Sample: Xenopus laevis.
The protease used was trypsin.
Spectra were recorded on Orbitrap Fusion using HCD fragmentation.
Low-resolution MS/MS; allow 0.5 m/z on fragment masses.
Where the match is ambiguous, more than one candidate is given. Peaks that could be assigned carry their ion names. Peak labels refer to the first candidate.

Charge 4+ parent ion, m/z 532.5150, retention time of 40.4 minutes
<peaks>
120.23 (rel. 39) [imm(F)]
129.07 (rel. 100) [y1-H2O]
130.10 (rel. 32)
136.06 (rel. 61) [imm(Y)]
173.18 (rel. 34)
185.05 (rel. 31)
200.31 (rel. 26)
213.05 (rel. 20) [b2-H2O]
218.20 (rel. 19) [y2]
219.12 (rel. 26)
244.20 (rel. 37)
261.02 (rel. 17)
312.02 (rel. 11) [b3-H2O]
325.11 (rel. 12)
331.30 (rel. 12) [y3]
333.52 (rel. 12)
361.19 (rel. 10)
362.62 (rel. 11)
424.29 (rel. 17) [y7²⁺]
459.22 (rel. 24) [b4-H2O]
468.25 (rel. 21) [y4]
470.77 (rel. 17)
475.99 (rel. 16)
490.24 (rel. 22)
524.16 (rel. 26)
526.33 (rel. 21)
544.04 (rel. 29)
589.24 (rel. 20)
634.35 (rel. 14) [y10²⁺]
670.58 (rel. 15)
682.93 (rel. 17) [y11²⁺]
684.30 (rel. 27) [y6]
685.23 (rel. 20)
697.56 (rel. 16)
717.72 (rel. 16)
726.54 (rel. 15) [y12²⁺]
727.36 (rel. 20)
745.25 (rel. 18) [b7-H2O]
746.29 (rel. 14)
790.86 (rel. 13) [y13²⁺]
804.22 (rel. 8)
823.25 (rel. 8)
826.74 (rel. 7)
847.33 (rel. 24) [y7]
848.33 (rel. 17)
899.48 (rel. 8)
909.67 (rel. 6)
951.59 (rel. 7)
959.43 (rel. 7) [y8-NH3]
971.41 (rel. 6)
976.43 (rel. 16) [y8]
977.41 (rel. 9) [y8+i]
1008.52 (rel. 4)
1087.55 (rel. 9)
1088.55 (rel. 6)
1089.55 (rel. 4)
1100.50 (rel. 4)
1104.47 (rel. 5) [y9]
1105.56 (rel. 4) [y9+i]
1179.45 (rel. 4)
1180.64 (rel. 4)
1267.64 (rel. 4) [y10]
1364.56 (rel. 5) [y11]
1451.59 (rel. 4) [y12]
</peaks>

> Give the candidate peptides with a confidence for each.
ETVFAKSPYQEYTDHLAK
Probability correct: 99%

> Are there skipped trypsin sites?
Number missed: 1, directly after K6.

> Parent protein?
Rps2e protein (rps2e, A2BD96), residues 322 to 339; the same sequence is also encoded elsewhere (other genes: 1).